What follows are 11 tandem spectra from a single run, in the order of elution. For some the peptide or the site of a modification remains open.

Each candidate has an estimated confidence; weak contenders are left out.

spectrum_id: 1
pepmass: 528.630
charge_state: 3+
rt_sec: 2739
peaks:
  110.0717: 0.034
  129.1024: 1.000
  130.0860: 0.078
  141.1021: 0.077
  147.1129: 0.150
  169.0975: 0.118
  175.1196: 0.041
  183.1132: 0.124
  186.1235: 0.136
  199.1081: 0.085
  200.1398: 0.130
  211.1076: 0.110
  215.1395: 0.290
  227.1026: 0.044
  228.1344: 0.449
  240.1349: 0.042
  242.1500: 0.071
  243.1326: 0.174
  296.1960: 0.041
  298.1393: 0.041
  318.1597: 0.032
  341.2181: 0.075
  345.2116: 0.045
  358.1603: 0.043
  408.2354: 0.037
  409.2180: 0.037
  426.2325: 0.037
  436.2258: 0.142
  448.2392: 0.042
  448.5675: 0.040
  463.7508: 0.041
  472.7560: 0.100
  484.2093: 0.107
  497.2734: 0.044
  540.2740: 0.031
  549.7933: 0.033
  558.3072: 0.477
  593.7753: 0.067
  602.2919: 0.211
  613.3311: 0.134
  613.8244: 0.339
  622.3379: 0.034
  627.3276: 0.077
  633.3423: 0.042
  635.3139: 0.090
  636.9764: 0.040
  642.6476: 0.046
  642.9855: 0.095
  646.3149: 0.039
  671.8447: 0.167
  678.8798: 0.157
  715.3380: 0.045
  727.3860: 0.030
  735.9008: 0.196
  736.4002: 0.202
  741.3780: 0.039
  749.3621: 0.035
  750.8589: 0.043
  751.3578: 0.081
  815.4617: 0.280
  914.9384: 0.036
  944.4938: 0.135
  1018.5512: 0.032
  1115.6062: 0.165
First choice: LNIQPEKQEQTKK
Match probability: 0.75
Peaks accounted for: 147.1129 (y1) | 1018.5512 (y8) | 1115.6062 (y9) | 558.3072 (y9 2+) | 622.3379 (y10 2+) | 678.8798 (y11 2+) | 735.9008 (y12 2+) | 228.1344 (b2) | 341.2181 (b3) | 129.1024 (y1-H2O) | 130.0860 (y1-NH3) | 549.7933 (y9-NH3 2+) | 613.3311 (y10-H2O 2+) | 613.8244 (y10-NH3 2+) | 727.3860 (y12-NH3 2+) | 211.1076 (b2-NH3) | 200.1398 (a2) | 736.4002 (y12 2+ M+1)

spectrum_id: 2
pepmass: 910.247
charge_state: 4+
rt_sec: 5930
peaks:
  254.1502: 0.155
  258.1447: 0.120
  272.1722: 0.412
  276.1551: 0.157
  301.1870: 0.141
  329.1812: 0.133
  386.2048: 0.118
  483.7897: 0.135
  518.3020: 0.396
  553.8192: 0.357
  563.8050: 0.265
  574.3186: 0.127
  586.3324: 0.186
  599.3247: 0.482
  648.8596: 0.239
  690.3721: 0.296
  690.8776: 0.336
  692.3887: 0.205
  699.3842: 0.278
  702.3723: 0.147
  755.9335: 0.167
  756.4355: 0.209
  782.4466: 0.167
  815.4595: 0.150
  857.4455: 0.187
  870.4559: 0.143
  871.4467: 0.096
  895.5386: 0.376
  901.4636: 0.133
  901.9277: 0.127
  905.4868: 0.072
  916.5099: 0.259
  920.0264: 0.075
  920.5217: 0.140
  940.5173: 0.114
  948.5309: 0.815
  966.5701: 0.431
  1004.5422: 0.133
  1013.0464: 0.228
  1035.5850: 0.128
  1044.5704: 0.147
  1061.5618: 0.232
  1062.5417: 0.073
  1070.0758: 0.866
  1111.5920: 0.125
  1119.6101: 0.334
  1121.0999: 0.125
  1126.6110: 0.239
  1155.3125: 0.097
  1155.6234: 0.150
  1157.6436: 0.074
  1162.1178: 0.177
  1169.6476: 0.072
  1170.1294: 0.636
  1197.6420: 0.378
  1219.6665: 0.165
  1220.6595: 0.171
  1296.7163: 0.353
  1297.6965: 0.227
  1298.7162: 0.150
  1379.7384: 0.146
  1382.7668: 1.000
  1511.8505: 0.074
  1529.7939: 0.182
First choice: ATGVTRPVIAC[Carbamidomethyl]AVTVNEGSQLKPQIQTLQNAIEK isolated at M+3
Match probability: 0.99
Species: Nematostella vectensis
Peaks accounted for: 276.1551 (y2) | 574.3186 (y5) | 702.3723 (y6) | 815.4595 (y7) | 916.5099 (y8) | 1044.5704 (y9) | 1157.6436 (y10) | 1382.7668 (y12) | 755.9335 (y13 2+) | 920.0264 (y16 2+) | 948.5309 (y17 2+) | 1013.0464 (y18 2+) | 1070.0758 (y19 2+) | 1119.6101 (y20 2+) | 1170.1294 (y21 2+) | 1219.6665 (y22 2+) | 329.1812 (b4) | 586.3324 (b6) | 782.4466 (b8) | 895.5386 (b9) | 966.5701 (b10) | 483.7897 (b10 2+) | 1126.6110 (b11) | 563.8050 (b11 2+) | 1197.6420 (b12) | 599.3247 (b12 2+) | 1296.7163 (b13) | 648.8596 (b13 2+) | 699.3842 (b14 2+) | 870.4559 (b17 2+) | 258.1447 (y2-H2O) | 1004.5422 (y18-NH3 2+) | 1061.5618 (y19-NH3 2+) | 1379.7384 (b14-H2O) | 690.3721 (b14-H2O 2+) | 690.8776 (b14-NH3 2+) | 301.1870 (a4) | 1169.6476 (a12) | 386.2048 (int GSQL) | 756.4355 (y13 2+ M+1) | 920.5217 (y16 2+ M+1)

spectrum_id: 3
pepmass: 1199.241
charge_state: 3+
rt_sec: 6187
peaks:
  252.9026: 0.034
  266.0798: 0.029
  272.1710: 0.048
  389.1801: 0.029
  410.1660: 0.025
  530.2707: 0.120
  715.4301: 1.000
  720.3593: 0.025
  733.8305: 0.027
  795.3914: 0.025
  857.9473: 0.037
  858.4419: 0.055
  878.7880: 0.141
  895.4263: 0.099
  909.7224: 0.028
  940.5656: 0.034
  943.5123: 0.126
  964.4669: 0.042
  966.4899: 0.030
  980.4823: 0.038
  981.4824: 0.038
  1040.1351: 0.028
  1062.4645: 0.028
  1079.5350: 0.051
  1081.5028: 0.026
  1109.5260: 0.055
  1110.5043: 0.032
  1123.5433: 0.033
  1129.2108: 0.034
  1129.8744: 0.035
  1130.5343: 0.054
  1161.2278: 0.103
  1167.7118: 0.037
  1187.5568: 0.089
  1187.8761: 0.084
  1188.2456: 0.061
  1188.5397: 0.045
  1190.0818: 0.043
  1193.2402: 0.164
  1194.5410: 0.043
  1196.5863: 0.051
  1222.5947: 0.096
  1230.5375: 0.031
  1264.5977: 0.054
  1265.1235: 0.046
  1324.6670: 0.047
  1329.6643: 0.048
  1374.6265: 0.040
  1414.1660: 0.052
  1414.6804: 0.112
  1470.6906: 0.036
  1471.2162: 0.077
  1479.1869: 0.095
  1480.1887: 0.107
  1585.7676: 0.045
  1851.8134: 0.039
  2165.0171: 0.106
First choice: NPNTNNLGLEHMGIEMDKGGHIIVDEFQNTTR isolated at M+1
Match probability: 0.25
Competing matches: NPN[Deamidated]TNNLGLEHMGIEMDKGGHIIVDEFQNTTR - 0.10; NPNTN[Deamidated]NLGLEHMGIEMDKGGHIIVDEFQNTTR - 0.10; N[Deamidated]PNTNNLGLEHMGIEMDKGGHIIVDEFQNTTR - 0.05
The 1 Da shift has two readings: isotope or deamidation.
Peaks accounted for for the leading candidate: 895.4263 (y7) | 1109.5260 (y9) | 1222.5947 (y10) | 857.9473 (y15 2+) | 1264.5977 (y22 2+) | 1414.1660 (y25 2+) | 1130.5343 (b21 2+) | 410.1660 (b4-NH3) | 1187.5568 (b11-NH3) | 1374.6265 (b13-H2O) | 1480.1887 (b27-NH3 2+) | 1193.2402 (p-NH3 3+) | 858.4419 (y15 2+ M+1)

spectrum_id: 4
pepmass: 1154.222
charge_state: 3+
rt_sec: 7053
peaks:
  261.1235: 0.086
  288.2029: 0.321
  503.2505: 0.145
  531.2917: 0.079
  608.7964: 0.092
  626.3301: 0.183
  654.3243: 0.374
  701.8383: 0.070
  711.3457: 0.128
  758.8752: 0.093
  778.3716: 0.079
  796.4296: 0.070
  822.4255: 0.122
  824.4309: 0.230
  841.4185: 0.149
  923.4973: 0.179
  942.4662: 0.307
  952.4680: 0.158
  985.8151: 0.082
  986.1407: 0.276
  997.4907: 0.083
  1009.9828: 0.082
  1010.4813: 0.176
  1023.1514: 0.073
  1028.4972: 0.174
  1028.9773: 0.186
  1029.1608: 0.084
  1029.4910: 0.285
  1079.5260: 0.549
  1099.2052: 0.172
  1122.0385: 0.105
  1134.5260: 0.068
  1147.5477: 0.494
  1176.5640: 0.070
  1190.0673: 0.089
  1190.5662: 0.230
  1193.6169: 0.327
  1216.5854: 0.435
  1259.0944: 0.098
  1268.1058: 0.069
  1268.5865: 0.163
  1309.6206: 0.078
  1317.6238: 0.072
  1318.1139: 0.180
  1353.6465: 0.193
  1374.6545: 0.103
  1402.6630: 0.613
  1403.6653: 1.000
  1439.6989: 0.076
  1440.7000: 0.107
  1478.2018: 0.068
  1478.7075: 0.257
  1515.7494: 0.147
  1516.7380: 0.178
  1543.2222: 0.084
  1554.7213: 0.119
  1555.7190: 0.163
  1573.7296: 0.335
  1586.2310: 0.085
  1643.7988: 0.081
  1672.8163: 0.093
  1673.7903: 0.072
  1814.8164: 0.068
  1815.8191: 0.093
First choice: no reliable match

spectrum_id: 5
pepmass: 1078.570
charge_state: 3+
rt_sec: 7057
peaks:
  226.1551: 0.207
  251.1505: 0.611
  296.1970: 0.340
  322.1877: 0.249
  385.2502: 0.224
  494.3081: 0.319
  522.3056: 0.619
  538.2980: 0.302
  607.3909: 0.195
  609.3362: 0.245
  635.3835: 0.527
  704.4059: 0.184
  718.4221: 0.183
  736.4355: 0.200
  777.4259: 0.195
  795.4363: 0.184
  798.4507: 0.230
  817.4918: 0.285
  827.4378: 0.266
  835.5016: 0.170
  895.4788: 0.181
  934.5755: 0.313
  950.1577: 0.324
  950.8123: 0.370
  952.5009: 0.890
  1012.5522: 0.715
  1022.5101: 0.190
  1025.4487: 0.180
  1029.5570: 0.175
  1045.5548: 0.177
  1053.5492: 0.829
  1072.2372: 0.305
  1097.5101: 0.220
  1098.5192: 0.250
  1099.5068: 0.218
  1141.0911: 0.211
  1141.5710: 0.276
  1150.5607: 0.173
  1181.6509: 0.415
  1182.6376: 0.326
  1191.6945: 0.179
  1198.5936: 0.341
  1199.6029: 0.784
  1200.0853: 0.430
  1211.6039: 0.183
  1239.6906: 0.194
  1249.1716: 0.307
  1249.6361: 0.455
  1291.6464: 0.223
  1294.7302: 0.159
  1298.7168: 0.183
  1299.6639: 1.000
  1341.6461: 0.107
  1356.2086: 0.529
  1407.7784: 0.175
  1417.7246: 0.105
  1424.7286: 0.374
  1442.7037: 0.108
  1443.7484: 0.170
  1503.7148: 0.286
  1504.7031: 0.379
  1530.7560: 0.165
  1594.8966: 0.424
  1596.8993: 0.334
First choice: VTLAHLTVVQELC[Carbamidomethyl]DMDLLK[Carboxymethyl]TPEHFPIR
Match probability: 0.40
Peaks accounted for: 895.4788 (y7) | 1182.6376 (y9) | 1150.5607 (y18 2+) | 1200.0853 (y19 2+) | 1249.6361 (y20 2+) | 385.2502 (b4) | 522.3056 (b5) | 635.3835 (b6) | 736.4355 (b7) | 835.5016 (b8) | 934.5755 (b9) | 1191.6945 (b11) | 1141.5710 (y18-H2O 2+) | 1291.6464 (y21-NH3 2+) | 296.1970 (b3-H2O) | 718.4221 (b7-H2O) | 817.4918 (b8-H2O) | 494.3081 (a5) | 607.3909 (a6) | 322.1877 (int LAH)

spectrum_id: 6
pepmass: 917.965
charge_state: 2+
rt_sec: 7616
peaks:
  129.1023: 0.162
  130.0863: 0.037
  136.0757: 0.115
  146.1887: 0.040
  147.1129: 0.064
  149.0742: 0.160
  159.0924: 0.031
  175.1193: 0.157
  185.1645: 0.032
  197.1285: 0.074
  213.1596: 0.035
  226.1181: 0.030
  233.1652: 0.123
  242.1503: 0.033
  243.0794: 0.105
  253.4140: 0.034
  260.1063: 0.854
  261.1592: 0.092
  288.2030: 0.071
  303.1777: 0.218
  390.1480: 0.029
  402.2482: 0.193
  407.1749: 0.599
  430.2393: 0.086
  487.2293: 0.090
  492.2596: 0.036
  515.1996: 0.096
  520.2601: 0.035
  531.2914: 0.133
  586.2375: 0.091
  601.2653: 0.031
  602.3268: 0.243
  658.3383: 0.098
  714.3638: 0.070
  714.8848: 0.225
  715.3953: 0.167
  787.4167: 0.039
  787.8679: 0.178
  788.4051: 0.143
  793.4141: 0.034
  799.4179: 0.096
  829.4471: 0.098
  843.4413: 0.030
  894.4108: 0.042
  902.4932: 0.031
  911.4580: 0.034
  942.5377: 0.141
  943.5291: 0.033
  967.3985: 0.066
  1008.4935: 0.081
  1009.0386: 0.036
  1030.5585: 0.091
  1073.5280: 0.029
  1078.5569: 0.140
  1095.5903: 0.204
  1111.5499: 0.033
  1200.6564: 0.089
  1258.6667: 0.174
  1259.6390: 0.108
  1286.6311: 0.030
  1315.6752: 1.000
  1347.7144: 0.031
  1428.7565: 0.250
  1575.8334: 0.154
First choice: MQFLGYH[Oxidation]LNIAEVGAR
Match probability: 0.90
Species: Nematostella vectensis
Peaks accounted for: 175.1193 (y1) | 303.1777 (y3) | 402.2482 (y4) | 531.2914 (y5) | 602.3268 (y6) | 829.4471 (y8) | 942.5377 (y9) | 1095.5903 (y10) | 1258.6667 (y11) | 1315.6752 (y12) | 658.3383 (y12 2+) | 1428.7565 (y13) | 714.8848 (y13 2+) | 1575.8334 (y14) | 260.1063 (b2) | 407.1749 (b3) | 520.2601 (b4) | 1078.5569 (y10-NH3) | 843.4413 (y15-H2O 2+) | 243.0794 (b2-NH3) | 390.1480 (b3-NH3) | 1286.6311 (b11-H2O) | 233.1652 (int FL-CO) | 261.1592 (int FL) | 487.2293 (int LGYH[Oxidation]) | 136.0757 (imm Y)

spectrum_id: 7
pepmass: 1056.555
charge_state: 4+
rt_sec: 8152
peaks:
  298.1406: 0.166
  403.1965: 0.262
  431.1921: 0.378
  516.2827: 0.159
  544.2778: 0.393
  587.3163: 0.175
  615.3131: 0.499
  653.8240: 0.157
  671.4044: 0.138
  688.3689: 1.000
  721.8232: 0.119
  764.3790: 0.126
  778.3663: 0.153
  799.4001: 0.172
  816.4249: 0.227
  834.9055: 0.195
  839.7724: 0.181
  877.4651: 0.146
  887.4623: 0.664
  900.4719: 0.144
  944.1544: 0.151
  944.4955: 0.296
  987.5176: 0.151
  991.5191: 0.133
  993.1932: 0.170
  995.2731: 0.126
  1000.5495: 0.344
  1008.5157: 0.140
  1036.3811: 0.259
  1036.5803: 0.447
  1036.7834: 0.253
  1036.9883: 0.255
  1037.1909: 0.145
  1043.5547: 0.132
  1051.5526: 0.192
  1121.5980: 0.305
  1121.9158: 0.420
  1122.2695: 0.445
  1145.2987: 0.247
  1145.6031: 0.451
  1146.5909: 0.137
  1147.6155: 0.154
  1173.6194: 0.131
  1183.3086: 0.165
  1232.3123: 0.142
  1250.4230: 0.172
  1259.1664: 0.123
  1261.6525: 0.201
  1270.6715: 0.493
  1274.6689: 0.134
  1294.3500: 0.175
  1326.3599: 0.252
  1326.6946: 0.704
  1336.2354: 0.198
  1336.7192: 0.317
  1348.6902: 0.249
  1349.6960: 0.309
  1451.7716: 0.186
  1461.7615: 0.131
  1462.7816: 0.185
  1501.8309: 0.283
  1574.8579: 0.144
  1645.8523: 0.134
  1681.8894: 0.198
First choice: MIPADFLAPIETHNPISNGLHHQILLSNFLAQPEALMK isolated at M+2
Match probability: 0.55
Competing matches: MIPADFLAPIETHNPISN[Deamidated]GLHHQILLSNFLAQPEALMK isolated at M+1 - 0.30
The 1 Da shift has two readings: isotope or deamidation.
Species: Nematostella vectensis
Peaks accounted for for the leading candidate: 688.3689 (y6) | 816.4249 (y7) | 887.4623 (y8) | 1000.5495 (y9) | 1147.6155 (y10) | 1261.6525 (y11) | 1348.6902 (y12) | 1461.7615 (y13) | 1574.8579 (y14) | 1336.2354 (y24 2+) | 1051.5526 (y28 3+) | 1681.8894 (y30 2+) | 1121.5980 (y30 3+) | 1326.3599 (y36 3+) | 987.5176 (b27 3+) | 799.4001 (y7-NH3) | 298.1406 (int PEA) | 431.1921 (int PADF) | 544.2778 (int PADFL) | 615.3131 (int PADFLA) | 1326.6946 (y36 3+ M+1) | 1349.6960 (y12 M+1)

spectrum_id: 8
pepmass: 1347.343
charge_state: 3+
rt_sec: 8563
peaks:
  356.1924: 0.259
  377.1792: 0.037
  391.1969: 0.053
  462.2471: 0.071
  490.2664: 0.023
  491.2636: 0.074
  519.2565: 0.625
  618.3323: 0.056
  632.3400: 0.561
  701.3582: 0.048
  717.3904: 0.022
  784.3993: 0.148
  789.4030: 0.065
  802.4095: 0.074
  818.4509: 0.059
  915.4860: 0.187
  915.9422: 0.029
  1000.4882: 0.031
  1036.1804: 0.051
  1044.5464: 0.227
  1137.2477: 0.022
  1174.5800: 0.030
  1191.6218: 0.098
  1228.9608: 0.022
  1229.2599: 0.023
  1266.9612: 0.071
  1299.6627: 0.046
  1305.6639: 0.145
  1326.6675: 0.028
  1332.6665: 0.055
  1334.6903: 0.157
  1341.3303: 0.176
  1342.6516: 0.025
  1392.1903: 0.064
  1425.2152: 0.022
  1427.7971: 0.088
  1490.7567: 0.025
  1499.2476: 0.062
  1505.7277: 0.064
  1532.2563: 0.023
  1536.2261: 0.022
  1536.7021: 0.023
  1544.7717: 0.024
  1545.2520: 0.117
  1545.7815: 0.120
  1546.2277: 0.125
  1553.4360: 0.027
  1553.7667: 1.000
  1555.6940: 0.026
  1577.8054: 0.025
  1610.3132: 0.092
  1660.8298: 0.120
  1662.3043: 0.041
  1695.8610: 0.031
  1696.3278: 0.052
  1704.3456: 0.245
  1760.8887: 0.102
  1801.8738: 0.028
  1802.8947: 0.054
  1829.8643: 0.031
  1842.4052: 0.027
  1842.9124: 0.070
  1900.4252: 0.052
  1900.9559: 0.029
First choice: none found

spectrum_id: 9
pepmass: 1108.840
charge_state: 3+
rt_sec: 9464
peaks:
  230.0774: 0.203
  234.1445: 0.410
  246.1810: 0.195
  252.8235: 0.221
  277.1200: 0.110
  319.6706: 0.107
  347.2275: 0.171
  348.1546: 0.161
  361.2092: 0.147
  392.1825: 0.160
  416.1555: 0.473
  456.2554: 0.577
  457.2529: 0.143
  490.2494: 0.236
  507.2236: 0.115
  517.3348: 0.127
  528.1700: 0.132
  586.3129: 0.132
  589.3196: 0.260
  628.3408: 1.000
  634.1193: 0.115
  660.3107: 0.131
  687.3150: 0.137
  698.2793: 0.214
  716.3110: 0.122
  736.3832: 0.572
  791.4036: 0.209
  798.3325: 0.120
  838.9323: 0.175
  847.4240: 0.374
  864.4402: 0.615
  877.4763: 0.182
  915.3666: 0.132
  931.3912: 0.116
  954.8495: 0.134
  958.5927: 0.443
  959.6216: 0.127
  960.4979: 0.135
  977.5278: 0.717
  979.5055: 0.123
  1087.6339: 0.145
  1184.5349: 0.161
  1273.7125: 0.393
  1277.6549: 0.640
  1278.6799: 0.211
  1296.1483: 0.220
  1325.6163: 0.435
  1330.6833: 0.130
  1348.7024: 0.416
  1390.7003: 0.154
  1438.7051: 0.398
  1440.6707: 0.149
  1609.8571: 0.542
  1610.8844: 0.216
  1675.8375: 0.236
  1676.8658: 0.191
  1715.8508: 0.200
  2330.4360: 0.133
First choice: DNWEGITDWTDAENPTEASNVLQFVEDVK isolated at M+2
Match probability: 0.85
Species: Nematostella vectensis
Peaks accounted for: 246.1810 (y2) | 361.2092 (y3) | 490.2494 (y4) | 589.3196 (y5) | 736.3832 (y6) | 864.4402 (y7) | 977.5278 (y8) | 1277.6549 (y11) | 1348.7024 (y12) | 1675.8375 (y15) | 230.0774 (b2) | 416.1555 (b3) | 931.3912 (b8) | 847.4240 (y7-NH3) | 960.4979 (y8-NH3) | 1330.6833 (y12-H2O) | 528.1700 (b4-NH3) | 698.2793 (b6-NH3) | 798.3325 (b7-H2O)

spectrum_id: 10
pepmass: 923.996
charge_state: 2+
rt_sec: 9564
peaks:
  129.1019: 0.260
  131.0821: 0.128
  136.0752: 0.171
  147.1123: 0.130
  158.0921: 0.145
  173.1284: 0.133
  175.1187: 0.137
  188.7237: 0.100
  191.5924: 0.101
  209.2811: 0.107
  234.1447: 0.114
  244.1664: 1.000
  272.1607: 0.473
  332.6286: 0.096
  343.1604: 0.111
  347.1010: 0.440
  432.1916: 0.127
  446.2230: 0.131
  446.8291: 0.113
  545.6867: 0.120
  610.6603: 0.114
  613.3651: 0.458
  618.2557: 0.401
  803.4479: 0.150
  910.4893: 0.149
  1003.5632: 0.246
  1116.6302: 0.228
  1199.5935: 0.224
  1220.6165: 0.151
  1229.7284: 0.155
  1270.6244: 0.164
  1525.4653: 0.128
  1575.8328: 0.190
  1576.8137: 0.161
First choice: [Carbamidomethyl]-TIC[Carbamidomethyl]GEILSLLDDSLIK
Match probability: 0.35
Peaks accounted for: 147.1123 (y1) | 803.4479 (y7) | 1003.5632 (y9) | 1116.6302 (y10) | 1229.7284 (y11) | 1575.8328 (y14) | 272.1607 (b2) | 432.1916 (b3) | 618.2557 (b5) | 129.1019 (y1-H2O) | 131.0821 (a1) | 244.1664 (a2) | 347.1010 (int C[Carbamidomethyl]GE)

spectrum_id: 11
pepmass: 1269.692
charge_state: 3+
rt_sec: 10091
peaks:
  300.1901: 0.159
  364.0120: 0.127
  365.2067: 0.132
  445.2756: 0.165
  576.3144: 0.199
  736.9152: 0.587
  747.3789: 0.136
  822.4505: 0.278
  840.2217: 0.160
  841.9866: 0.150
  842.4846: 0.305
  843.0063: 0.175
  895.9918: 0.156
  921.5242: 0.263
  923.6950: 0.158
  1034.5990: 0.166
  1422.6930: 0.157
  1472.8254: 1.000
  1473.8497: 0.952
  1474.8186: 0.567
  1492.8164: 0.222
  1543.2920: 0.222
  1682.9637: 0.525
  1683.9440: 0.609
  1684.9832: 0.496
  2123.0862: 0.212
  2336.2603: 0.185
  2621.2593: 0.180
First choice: LVSMPFQQVLHVITSQDAQPLPNGGIIVFVMGQLK isolated at M+2
Match probability: 0.90
Species: Nematostella vectensis
Peaks accounted for: 445.2756 (y4) | 576.3144 (y5) | 822.4505 (y7) | 921.5242 (y8) | 1034.5990 (y9) | 1472.8254 (y14) | 736.9152 (y14 2+) | 1682.9637 (y16) | 841.9866 (y16 2+) | 300.1901 (b3) | 1492.8164 (b13) | 2123.0862 (b19) | 1474.8186 (b13-H2O) | 842.4846 (y16 2+ M+1)

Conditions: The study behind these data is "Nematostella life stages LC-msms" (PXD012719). Taxon: Nematostella vectensis. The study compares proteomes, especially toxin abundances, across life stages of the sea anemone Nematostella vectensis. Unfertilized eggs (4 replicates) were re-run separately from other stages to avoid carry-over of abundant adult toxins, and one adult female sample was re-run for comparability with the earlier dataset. Protease for the digest: trypsin. These are HCD spectra acquired on Q Exactive.